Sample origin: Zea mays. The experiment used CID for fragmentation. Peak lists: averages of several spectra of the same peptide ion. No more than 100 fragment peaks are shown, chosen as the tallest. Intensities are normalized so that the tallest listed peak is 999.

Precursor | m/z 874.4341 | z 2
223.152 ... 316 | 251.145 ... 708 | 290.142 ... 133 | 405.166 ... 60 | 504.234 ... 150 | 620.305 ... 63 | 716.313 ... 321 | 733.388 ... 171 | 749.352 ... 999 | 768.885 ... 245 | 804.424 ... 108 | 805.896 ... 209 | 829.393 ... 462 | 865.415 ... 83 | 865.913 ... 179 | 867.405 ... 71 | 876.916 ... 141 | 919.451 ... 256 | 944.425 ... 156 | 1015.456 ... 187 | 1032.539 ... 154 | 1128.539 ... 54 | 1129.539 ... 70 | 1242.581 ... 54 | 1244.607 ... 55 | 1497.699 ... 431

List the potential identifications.
1. HLPASNLADLPDVDDR (99%)

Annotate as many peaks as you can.
749.352 [y14(2+)], 251.145 [b2], 829.393 [y7], 1497.699 [y14], 716.313 [y6], 223.152 [a2], 919.451 [b9], 805.896 [y15(2+)], 1015.456 [y9], 865.913 [precursor-NH3(2+)], 733.388 [b7], 944.425 [y8], 1032.539 [b10], 504.234 [y4], 290.142 [y2], 804.424 [b8], 865.415 [precursor-H2O(2+)], 1129.539 [y10+i], 620.305 [b6], 405.166 [y3], 1244.607 [b12], 1242.581 [y11], 1128.539 [y10]